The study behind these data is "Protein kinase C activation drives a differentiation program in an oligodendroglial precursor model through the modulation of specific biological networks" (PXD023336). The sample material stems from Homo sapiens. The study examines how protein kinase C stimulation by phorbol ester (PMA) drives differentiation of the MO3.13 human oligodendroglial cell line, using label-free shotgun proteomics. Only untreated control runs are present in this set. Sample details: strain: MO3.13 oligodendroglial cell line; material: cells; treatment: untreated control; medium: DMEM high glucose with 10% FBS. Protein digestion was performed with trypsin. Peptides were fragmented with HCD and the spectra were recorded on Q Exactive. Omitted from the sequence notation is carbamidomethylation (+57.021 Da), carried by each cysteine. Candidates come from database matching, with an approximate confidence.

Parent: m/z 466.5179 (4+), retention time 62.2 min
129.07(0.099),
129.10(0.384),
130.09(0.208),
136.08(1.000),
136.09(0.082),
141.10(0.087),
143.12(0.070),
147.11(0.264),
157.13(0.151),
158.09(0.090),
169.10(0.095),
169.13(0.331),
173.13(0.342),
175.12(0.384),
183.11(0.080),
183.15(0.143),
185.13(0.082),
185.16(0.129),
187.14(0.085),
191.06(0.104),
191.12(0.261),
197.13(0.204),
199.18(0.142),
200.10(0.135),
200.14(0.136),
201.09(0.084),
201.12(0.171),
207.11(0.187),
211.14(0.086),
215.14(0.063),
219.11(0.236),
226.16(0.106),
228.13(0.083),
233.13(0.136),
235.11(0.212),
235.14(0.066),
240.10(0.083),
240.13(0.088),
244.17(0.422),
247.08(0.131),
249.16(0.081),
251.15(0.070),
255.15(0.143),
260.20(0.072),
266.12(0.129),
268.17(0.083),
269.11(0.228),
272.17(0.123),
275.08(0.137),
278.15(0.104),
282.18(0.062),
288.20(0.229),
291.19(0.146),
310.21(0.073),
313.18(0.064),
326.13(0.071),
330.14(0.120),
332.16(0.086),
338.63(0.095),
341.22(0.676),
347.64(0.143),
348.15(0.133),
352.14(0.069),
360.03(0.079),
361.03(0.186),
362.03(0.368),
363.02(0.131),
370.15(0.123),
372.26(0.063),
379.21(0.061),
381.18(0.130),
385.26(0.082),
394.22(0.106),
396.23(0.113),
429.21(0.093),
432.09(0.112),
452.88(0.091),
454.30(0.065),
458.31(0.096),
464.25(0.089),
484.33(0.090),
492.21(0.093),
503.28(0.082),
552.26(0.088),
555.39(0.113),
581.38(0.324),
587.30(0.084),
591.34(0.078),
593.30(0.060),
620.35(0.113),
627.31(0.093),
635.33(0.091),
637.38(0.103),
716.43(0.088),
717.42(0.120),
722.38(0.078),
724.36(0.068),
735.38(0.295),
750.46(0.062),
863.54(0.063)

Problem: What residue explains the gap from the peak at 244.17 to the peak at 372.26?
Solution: Taking the difference yields 128.09, in agreement with lysine (K), residue mass 128.09.

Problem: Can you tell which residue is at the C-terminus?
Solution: The residue is lysine (K).

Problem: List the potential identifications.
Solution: YAEQLPVAQIIHQKPK 0.99

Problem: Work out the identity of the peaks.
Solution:
147.11	y1
244.17	y2
372.26	y3
637.38	y5
750.46	y6
863.54	y7
235.11	b2
492.21	b4
129.10	y1-H2O
130.09	y1-NH3
226.16	y2-H2O
620.35	y5-NH3
207.11	a2
136.08	immonium Y